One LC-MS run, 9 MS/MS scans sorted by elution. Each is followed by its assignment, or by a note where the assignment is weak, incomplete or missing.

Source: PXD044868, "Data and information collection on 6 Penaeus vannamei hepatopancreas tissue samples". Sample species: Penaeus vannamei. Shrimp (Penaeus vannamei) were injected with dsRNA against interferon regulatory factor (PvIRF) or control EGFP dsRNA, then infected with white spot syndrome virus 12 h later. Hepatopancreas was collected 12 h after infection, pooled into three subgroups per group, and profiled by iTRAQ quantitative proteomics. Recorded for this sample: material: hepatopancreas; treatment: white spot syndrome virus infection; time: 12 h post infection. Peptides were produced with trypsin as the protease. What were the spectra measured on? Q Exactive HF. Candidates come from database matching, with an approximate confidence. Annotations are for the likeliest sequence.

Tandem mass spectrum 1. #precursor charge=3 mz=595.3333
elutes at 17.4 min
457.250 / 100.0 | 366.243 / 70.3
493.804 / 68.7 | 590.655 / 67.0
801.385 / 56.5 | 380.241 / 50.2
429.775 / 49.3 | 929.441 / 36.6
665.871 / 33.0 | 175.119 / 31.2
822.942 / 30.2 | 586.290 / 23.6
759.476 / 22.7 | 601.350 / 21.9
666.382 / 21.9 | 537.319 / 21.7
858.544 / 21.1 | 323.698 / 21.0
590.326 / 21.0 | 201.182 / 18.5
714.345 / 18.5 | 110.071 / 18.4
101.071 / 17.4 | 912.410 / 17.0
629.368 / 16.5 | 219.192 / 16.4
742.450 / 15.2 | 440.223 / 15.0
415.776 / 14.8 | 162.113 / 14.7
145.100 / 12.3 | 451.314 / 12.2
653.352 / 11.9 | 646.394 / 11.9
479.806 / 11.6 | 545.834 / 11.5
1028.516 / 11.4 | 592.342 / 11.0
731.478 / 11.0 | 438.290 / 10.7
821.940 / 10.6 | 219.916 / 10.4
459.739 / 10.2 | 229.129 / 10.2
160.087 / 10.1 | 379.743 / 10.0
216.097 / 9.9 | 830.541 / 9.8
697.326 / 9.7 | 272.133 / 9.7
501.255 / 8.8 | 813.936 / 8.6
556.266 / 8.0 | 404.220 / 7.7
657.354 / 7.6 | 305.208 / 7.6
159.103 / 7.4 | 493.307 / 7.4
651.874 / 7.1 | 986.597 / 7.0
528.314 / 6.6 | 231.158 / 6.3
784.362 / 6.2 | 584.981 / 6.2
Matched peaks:
* 380.241 = b4^2+
* 429.775 = b5^2+
* 175.119 = y1
* 759.476 = b4
* 858.544 = b5
* 323.698 = b3^2+
* 101.071 = Imm-Q
* 629.368 = b3-17
* 742.450 = b4-17
* 646.394 = b3
* 731.478 = a4
* 231.158 = b1^2+
Ranked matches:
  [iTRAQ8plex]-RGQLVTEYNRSR selected as M+1 (prob. 0.15)
  [iTRAQ8plex]-GYQHQTVSQK[iTRAQ8plex] (prob. 0.10)
  anything else (prob. 0.75)
More than one sequence is compatible with the scan.

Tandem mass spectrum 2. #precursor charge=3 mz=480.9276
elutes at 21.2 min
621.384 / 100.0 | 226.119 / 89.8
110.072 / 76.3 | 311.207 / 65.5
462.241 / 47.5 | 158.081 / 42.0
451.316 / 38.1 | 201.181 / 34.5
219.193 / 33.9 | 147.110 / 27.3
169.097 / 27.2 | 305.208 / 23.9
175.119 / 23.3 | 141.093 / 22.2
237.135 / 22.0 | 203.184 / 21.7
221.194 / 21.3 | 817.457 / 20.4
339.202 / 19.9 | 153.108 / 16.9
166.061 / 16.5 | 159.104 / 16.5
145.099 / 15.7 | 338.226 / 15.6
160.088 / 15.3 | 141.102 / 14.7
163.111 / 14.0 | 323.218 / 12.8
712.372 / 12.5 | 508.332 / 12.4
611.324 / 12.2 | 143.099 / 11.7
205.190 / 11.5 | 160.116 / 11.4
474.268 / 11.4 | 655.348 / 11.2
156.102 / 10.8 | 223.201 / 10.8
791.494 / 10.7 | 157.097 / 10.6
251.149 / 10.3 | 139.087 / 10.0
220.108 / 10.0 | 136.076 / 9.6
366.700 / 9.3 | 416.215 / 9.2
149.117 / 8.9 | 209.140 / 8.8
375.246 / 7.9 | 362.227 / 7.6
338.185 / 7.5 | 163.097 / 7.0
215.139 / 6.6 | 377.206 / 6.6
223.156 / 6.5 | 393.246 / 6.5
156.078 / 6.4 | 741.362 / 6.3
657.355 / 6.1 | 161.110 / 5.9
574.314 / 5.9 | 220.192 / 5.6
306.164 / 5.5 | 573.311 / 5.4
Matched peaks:
* 110.072 = Imm-H
* 175.119 = y1
* 237.135 = b2
* 712.372 = y6
* 611.324 = y5
* 474.268 = y4
* 416.215 = y7-18^2+
* 209.140 = a2
* 306.164 = y5^2+
Ranked matches:
  VHLEIHTHVAER (prob. 0.70)
  anything else (prob. 0.30)

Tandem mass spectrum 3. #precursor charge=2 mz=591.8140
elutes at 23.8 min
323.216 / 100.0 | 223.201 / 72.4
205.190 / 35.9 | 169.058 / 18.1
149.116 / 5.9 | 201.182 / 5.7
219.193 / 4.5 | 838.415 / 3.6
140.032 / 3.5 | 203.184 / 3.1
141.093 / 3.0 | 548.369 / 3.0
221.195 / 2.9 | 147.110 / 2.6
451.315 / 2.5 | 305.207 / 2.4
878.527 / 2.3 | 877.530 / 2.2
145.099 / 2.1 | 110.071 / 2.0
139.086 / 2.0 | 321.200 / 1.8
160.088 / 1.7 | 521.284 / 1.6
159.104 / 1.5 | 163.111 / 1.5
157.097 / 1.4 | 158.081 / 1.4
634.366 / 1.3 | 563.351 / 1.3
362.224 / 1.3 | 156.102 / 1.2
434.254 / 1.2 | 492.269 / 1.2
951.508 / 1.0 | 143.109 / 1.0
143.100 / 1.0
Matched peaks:
* 838.415 = b6
* 951.508 = b7
Ranked matches:
  [iTRAQ8plex]-TGSSSNLVN (prob. 0.20)
  [iTRAQ8plex]-TGSSSNIVN (prob. 0.20)
  anything else (prob. 0.60)
The sequence fits with Ile and with Leu.

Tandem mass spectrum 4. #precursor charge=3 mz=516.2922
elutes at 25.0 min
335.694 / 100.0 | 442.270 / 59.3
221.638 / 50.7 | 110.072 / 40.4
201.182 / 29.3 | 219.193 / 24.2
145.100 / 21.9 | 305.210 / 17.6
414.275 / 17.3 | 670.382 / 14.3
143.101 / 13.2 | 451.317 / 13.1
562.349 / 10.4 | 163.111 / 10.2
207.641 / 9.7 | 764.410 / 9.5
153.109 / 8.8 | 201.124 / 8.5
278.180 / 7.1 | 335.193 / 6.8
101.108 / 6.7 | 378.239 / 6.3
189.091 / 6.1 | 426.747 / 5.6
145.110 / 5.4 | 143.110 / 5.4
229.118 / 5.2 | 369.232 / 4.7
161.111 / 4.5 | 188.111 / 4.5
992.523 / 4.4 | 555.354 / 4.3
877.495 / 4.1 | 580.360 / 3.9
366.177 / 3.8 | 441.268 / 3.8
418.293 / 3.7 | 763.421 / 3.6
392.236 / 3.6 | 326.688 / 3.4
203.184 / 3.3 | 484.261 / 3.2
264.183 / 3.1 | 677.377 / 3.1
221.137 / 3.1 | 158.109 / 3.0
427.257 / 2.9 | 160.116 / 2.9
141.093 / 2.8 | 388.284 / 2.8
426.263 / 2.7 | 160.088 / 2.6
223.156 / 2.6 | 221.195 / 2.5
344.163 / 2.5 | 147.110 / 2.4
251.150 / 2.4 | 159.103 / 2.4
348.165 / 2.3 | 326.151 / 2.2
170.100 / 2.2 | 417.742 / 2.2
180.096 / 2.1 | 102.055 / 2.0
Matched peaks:
* 335.694 = b3^2+
* 442.270 = b1
* 221.638 = b1^2+
* 110.072 = Imm-H
* 305.210 = intact tag
* 414.275 = a1
* 670.382 = b3
* 451.317 = y1
* 562.349 = y2-18
* 764.410 = y4
* 201.124 = internal-IS
* 278.180 = b2^2+
* 426.747 = b5-18^2+
* 229.118 = internal-ID
* 992.523 = y6
* 555.354 = b2
* 877.495 = y5
* 580.360 = y2
* 392.236 = b4^2+
* 326.688 = b3-18^2+
* 484.261 = b6^2+
* 677.377 = y3
* 102.055 = Imm-E
Ranked matches:
  [iTRAQ8plex]-HIDISN[Ammonia-loss]EK[iTRAQ8plex] (prob. 0.75)
  anything else (prob. 0.25)

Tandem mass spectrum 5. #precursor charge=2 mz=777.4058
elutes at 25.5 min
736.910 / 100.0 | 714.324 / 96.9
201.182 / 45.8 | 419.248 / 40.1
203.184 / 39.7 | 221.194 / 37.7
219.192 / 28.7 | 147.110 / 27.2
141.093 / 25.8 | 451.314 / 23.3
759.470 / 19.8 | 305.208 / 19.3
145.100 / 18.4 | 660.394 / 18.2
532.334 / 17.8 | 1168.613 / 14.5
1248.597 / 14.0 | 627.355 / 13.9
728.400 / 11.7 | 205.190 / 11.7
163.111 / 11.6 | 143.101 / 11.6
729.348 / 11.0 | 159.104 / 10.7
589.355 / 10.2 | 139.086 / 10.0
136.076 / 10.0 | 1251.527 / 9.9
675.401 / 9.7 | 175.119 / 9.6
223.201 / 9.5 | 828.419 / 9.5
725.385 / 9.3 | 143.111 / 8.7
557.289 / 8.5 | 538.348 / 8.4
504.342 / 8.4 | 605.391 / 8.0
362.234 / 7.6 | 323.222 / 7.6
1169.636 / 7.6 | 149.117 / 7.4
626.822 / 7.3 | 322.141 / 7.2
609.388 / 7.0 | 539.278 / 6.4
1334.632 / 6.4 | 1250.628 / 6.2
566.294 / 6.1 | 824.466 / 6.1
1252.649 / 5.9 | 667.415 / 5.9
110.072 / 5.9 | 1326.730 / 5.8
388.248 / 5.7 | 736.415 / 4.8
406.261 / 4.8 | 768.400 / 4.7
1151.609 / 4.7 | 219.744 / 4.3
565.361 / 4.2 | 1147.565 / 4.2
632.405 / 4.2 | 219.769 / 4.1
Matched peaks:
* 451.314 = y1
* 729.348 = b3
* 136.076 = Imm-Y
* 828.419 = b4
* 725.385 = y3
* 566.294 = b2
* 824.466 = y4
* 406.261 = b1
* 768.400 = precursor-17^2+
* 565.361 = y2
* 1147.565 = y6
Ranked matches:
  [iTRAQ8plex]-TC[Carbamidomethyl]YVC[Carbamidomethyl]NK[iTRAQ8plex] selected as M+1 (prob. 0.80)
  anything else (prob. 0.20)

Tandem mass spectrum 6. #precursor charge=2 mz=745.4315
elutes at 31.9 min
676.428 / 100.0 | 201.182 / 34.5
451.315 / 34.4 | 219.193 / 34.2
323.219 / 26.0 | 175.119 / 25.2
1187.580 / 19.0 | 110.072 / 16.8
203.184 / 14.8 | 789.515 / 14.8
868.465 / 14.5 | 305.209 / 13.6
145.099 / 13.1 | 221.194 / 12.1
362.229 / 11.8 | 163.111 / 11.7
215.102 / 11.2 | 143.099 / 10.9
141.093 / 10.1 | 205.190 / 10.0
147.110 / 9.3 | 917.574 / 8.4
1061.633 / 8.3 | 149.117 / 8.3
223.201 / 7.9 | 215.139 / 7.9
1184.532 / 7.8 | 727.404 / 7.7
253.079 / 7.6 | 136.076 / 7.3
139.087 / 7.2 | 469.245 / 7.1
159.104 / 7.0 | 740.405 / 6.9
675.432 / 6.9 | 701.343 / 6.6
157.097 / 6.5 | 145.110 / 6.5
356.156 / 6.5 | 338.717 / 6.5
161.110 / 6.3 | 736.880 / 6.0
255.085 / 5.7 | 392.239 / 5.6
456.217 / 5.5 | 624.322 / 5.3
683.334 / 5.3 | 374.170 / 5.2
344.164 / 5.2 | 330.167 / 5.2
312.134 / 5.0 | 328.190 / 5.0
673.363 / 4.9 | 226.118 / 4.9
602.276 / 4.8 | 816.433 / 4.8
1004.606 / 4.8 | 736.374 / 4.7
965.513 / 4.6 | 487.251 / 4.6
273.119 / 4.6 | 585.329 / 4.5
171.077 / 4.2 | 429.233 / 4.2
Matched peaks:
* 676.428 = y3
* 451.315 = y1
* 789.515 = y4
* 215.102 = b2
* 917.574 = y6
* 1061.633 = y8
* 701.343 = b8
* 683.334 = b8-18
* 330.167 = internal-DIT
* 328.190 = b3
* 1004.606 = y7
* 273.119 = internal-GSGA
* 429.233 = b4
Ranked matches:
  VDITGSGALPQK[iTRAQ8plex] (prob. 0.99)

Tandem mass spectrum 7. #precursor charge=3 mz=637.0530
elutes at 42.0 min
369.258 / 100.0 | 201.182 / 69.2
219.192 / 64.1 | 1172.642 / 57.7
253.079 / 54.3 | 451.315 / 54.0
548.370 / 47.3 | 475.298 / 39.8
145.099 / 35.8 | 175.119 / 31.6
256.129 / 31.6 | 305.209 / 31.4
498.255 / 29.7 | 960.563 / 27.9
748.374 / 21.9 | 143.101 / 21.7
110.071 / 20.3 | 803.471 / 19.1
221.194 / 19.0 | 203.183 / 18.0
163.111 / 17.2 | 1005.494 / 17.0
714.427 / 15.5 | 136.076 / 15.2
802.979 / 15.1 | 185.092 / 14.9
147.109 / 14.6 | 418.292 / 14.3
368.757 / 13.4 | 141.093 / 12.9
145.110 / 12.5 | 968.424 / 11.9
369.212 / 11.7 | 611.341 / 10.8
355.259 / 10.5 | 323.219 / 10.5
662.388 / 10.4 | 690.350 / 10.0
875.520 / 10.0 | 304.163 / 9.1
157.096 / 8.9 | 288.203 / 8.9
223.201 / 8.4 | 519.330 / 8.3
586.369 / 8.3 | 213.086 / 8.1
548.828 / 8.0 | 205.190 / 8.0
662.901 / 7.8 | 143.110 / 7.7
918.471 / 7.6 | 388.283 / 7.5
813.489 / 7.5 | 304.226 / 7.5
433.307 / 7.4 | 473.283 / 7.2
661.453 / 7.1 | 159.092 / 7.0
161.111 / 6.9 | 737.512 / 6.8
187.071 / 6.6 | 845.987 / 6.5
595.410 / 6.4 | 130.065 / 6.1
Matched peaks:
* 369.258 = b1^2+
* 1172.642 = y10
* 475.298 = b3^2+
* 175.119 = y1
* 960.563 = y8
* 714.427 = y6
* 662.388 = b6^2+
* 586.369 = y5
* 548.828 = b4^2+
* 813.489 = y7
* 473.283 = y4
* 737.512 = b1
Ranked matches:
  [iTRAQ8plex]-K[iTRAQ8plex]PDFVQIINAR (prob. 0.99)

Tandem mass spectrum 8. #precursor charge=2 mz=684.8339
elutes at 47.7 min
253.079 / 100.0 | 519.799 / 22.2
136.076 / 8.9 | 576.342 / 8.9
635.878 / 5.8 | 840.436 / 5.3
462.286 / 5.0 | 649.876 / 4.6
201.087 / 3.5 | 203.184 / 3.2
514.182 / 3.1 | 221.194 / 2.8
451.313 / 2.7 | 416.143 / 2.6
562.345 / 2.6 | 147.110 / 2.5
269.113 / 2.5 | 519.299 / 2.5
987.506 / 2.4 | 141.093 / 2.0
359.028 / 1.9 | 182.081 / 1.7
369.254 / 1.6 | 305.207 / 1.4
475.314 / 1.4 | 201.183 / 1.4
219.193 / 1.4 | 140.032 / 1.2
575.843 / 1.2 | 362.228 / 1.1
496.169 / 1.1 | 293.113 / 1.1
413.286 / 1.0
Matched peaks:
* 136.076 = Imm-Y
* 840.436 = b5
* 201.087 = y2-18
* 562.345 = b3
* 987.506 = b6
* 305.207 = intact tag
* 475.314 = b2
* 362.228 = b1
Ranked matches:
  [iTRAQ8plex]-GLSYDFYEA (prob. 0.65)
  anything else (prob. 0.35)

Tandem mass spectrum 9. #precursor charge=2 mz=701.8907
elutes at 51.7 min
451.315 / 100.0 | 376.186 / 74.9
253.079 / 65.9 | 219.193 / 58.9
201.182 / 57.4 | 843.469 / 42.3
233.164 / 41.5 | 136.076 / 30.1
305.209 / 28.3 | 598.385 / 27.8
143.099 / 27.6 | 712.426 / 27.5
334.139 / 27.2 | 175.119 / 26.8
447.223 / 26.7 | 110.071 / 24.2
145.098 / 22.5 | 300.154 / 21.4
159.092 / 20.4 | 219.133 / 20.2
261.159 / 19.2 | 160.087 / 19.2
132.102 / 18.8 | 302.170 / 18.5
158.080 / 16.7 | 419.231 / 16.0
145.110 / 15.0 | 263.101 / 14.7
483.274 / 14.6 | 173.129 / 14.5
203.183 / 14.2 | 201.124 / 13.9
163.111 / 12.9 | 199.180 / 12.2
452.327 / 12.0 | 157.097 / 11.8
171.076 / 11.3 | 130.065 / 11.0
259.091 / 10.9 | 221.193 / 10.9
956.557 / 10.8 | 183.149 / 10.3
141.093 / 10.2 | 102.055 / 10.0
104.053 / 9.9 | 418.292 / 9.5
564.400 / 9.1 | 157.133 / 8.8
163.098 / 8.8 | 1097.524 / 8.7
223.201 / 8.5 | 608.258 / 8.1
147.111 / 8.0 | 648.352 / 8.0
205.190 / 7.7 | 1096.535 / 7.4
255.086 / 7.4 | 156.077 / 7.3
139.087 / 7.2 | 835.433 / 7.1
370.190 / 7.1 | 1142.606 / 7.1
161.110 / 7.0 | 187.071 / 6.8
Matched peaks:
* 451.315 = y1
* 376.186 = b3
* 843.469 = y4
* 233.164 = a2
* 305.209 = intact tag
* 598.385 = y2
* 712.426 = y3
* 334.139 = internal-FDA
* 447.223 = b4
* 300.154 = internal-DAI
* 261.159 = b2
* 419.231 = a4
* 956.557 = y5
* 104.053 = Imm-M
* 1142.606 = y7
Ranked matches:
  LFDAIMNFK[iTRAQ8plex] (prob. 0.99)